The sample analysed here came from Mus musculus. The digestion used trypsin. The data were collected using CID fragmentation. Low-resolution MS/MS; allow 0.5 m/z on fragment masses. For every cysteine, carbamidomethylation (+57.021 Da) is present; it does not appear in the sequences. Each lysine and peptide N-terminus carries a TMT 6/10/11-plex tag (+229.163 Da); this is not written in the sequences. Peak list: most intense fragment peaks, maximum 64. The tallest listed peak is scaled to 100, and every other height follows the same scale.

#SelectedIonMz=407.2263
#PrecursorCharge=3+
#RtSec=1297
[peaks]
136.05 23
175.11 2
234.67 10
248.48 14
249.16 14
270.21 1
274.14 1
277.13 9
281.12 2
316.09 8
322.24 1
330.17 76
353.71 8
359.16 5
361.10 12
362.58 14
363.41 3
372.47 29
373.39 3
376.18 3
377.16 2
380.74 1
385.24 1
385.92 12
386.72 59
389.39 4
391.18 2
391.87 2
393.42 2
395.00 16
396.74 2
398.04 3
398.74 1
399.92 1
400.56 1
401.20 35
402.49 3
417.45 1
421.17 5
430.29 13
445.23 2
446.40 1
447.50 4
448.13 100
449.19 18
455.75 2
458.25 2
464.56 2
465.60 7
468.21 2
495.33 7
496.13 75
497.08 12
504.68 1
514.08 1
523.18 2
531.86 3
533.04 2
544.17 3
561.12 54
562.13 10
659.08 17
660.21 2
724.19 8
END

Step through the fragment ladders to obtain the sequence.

The precursor at m/z 407.2263 with charge 3+ has a neutral mass of 1218.657 Da.

y ladder, starting at 19.018 for water plus a proton, read from the C-terminus:
y1 175.11: +156.09 = R
y? 361.10: +185.99 = a mass that would fit W, or A + D, or E + G, or S + V
y? 448.13: +87.03 = S
y? 561.12: +112.99 = L/I
y? 724.19: +163.07 = Y
End of the y ladder to MH+: 495.47 = a mass that would fit E + H, after taking off the terminal +229.16

b series read N-terminus first; origin at a proton (1.007):
b1 359.16: +358.15 = E with the terminal +229.16
b2 496.13: +136.97 = H
b3 659.08: +162.95 = Y

What the steps support is EHYLS[gap 185.99]R; they leave the rest open. Any L could be I.

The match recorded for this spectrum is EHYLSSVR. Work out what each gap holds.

SV weighs 186.100, for the gap of 185.99.
The whole peptide comes to 1218.656 Da, against 1218.657 measured.

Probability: 0.99
Ion assignments: 448.13 [y4], 330.17 [b3^2], 496.13 [b2], 386.72 [b4^2], 561.12 [y5], 401.20 [prec-H2O^3], 136.05 [Imm-Y], 449.19 [y4 M+1], 659.08 [b3], 248.48 [b2^2], 362.58 [y6^2], 430.29 [b5^2], 361.10 [y3], 497.08 [b2 M+1], 562.13 [y5 M+1], 724.19 [y6], 421.17 [b5-H2O^2], 359.16 [b1], 544.17 [y5-NH3], 281.12 [y5^2], 175.11 [y1], 660.21 [b3 M+1]